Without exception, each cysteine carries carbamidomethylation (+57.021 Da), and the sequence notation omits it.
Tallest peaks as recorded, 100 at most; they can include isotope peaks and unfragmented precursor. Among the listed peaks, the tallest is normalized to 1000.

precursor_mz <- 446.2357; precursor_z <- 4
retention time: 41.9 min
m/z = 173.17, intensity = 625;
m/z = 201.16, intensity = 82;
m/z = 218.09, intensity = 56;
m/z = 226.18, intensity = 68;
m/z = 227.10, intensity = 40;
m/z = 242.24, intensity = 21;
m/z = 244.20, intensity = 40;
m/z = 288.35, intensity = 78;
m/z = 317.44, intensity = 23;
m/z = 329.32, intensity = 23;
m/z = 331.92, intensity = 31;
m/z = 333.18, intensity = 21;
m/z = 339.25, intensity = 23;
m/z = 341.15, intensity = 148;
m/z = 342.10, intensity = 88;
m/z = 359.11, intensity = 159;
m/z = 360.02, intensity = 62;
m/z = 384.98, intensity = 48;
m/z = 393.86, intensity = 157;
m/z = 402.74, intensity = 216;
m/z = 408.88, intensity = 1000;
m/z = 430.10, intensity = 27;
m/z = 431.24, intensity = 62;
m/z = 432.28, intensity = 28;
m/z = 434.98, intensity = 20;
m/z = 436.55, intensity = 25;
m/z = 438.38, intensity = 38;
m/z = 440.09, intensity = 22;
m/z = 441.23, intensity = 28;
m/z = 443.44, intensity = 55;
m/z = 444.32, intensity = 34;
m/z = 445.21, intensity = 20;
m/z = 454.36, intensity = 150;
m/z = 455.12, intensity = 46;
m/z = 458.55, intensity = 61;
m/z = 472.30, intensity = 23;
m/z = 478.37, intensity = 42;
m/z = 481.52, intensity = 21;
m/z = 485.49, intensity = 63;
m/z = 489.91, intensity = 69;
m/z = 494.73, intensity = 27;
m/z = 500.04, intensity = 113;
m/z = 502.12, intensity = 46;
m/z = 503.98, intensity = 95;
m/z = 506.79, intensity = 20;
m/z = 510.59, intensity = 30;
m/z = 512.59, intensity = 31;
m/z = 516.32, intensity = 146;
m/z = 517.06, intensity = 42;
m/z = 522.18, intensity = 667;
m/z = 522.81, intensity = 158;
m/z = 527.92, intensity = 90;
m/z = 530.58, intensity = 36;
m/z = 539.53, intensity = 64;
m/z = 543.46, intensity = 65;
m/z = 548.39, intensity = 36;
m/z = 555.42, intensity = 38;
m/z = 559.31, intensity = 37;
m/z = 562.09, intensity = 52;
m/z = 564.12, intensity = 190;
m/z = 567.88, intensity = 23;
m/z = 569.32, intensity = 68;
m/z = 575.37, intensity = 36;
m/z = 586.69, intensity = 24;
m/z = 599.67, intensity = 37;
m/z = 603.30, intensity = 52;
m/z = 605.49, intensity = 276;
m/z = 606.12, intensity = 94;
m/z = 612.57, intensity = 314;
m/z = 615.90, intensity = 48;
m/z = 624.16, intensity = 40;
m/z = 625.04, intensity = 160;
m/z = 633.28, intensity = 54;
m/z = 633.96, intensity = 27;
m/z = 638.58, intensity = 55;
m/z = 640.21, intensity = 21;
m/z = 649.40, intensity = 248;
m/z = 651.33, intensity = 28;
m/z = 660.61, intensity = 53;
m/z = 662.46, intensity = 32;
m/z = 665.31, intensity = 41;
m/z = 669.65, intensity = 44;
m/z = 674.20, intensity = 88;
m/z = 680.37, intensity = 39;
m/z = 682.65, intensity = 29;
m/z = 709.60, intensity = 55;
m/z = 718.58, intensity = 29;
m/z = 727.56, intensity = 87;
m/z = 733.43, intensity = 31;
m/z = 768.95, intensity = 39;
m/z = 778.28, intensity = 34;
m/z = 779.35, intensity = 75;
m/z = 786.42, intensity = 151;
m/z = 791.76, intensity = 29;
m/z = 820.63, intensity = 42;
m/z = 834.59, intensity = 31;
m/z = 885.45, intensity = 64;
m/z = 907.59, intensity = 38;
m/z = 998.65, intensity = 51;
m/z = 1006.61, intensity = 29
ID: SLQDDPKLVHSMNVAK (confidence 50%) or SIQDDPKLVHSMNVAK (confidence 50%)
Precursor neutral mass: 1780.914 Da
Interpreted peaks under the best match: 408.88 y11+++, 522.18 y14-H2O+++ or b14+++, 173.17 a2, 612.57 y11++, 649.40 y6, 564.12 y10++, 393.86 y7++, 786.42 y7, 500.04 y9++, 727.56 y13++, 201.16 b2, 885.45 y8, 431.24 y4, 218.09 y2, 998.65 y9, 559.31 b5, 329.32 b3

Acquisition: Taxonomy: Pogona vitticeps. Cleavage enzyme: trypsin. The instrument was Orbitrap Fusion Lumos. The fragment scans are low resolution (about ±0.5 m/z).